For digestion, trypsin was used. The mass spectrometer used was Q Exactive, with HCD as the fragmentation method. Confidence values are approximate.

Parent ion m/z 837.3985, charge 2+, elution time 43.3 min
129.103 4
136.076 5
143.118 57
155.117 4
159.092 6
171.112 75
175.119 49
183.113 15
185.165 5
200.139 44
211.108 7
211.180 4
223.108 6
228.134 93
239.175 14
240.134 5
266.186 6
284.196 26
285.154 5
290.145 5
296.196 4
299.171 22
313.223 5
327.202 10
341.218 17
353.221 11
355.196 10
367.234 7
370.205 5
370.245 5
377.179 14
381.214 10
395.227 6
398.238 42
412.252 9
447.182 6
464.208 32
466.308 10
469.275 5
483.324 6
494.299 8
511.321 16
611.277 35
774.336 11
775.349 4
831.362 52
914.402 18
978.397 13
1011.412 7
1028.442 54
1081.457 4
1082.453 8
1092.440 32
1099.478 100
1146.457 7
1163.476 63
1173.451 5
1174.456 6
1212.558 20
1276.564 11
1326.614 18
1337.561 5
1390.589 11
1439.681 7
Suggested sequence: AVLNIANM(+15.99)GYFSSDR
Confidence: confident, 99%
Modifications: oxidation on M8
Monoisotopic mass: 1672.7879 Da
Precursor mass error: -3.3 ppm
Explained intensity: 83%
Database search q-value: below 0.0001
Neutral mass: 1672.782 Da
Annotated peaks: 175.119 is y1+ | 290.145 is y2+ | 377.179 is y3+ | 464.208 is y4+ | 611.277 is y5+ | 774.336 is y6+ | 831.362 is y7+ | 978.397 is y8+ | 1092.440 is y9+ | 1163.476 is y10+ | 1276.564 is y11+ | 171.112 is b2+ | 284.196 is b3+ | 398.238 is b4+ | 511.321 is b5+ | 447.182 is y4-NH3+ | 914.402 is y8-CH4SO+ | 1028.442 is y9-CH4SO+ | 1099.478 is y10-CH4SO+ | 1146.457 is y10-NH3+ | 1212.558 is y11-CH4SO+ | 1439.681 is y13-CH4SO+ | 266.186 is b3-H2O+ | 381.214 is b4-NH3+ | 494.299 is b5-NH3+ | 143.118 is a2+ | 370.245 is a4+ | 483.324 is a5+ | 200.139 is internal LN-CO | 228.134 is internal LN | 299.171 is internal NIA | 327.202 is internal VLN | 341.218 is internal LNI | 412.252 is internal LNIA | 136.076 is imm. Y